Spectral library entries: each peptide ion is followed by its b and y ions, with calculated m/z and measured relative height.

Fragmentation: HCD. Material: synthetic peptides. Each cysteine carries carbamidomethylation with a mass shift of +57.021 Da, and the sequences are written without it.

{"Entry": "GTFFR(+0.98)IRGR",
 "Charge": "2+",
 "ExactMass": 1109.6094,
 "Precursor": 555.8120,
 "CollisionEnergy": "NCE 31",
 "mz": [159.076, 175.119, 232.140, 306.145, 329.709, 388.242, 403.243, 453.213, 468.756, 476.777, 501.326, 527.301, 658.411, 805.479, 879.484, 936.505],
 "intensity": [470, 849, 999, 639, 80, 320, 430, 350, 280, 839, 589, 260, 260, 90, 110, 370],
 "annotation": ["b2", "y1", "y2", "b3", "y5^2", "y3", "y6^2", "b4", "b8^2", "y7^2", "y4", "y8^2", "y5", "y6", "b7", "b8"]}

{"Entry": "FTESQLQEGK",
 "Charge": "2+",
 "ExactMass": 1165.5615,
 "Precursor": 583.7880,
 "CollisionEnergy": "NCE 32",
 "mz": [204.134, 249.123, 333.177, 461.235, 574.320, 702.378, 789.410, 918.453, 1019.500],
 "intensity": [300, 390, 240, 220, 340, 170, 769, 999, 410],
 "annotation": ["y2", "b2", "y3", "y4", "y5", "y6", "y7", "y8", "y9"]}

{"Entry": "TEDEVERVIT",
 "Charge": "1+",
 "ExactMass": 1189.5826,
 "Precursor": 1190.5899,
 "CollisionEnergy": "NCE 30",
 "mz": [231.098, 346.124, 475.167, 488.319, 574.235, 617.362, 703.278, 716.430, 845.473, 859.379, 958.448, 960.500, 1071.532, 1089.542],
 "intensity": [30, 70, 230, 370, 130, 50, 60, 270, 999, 370, 190, 350, 450, 320],
 "annotation": ["b2", "b3", "b4", "y4", "b5", "y5", "b6", "y6", "y7", "b7", "b8", "y8", "b9", "y9"]}